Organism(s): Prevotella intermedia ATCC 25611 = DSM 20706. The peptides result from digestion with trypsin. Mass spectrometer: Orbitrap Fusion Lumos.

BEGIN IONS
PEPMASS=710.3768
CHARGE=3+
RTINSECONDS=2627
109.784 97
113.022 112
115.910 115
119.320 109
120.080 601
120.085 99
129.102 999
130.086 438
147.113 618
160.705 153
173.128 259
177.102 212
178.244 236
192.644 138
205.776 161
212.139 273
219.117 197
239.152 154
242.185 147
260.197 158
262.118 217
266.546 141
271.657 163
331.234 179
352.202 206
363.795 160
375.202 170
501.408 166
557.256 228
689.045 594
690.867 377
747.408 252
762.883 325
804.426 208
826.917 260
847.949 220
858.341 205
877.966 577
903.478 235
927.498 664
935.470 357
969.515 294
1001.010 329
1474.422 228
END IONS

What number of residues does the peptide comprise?
It has 18 residues.

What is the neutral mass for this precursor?
2128.109 Da, i.e. (m/z − 1.00728) × 3.

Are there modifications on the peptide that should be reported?
Yes, the peptide has oxidation on M2.

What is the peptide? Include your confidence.
KM(+15.99)VFNIFGADRIDQFAIK - 99%

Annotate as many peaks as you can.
{"y1-H2O": 129.102, "y16^2": 927.498, "y1": 147.113, "immonium F": 120.080, "precursor-CH4SO^3": 689.045, "y15^2": 877.966, "y1-NH3": 130.086, "y12^2": 690.867, "b16^2": 935.470, "y17^2": 1001.010, "b2-CH4SO": 212.139, "y13^2": 747.408, "int FN": 262.118, "y14^2": 804.426, "y3": 331.234, "b3": 375.202, "y2": 260.197, "y2-H2O": 242.185}

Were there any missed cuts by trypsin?
2 missed: after K1 and R11.